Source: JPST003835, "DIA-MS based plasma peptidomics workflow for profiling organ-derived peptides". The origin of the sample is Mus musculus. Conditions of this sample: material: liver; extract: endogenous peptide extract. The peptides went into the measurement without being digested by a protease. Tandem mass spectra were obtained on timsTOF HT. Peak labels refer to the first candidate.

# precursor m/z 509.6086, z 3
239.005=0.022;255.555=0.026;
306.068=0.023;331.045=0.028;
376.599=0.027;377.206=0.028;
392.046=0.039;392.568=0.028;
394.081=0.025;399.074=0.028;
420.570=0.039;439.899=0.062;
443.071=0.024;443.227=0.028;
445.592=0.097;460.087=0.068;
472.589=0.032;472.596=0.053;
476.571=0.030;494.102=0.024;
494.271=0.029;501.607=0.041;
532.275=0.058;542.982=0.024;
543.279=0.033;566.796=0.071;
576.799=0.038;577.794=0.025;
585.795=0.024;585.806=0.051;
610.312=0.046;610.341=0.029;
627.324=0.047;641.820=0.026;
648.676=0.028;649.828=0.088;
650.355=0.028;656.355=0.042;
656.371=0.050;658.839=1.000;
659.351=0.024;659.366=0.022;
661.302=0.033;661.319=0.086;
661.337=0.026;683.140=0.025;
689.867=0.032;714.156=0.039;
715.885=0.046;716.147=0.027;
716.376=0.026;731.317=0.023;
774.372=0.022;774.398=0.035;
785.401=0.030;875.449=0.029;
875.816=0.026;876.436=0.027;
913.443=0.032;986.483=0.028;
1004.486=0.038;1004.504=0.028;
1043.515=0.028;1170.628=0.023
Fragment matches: b7^2 at 377.206, y4 at 532.275, internal-PSKET at 543.279, y9^2 at 566.796, y10^2 at 610.312, y11-18^2 at 649.828, y11^2 at 658.839, y5 at 661.319, y6 at 774.398, y7 at 875.449, y8-18 at 986.483, y8 at 1004.486
Candidates, best first:
1. PLPSKETIEQEKQ (confidence 99%)
Monoisotopic mass: 1525.7988 Da | Precursor error: +3.4 ppm | Intensity explained: 47%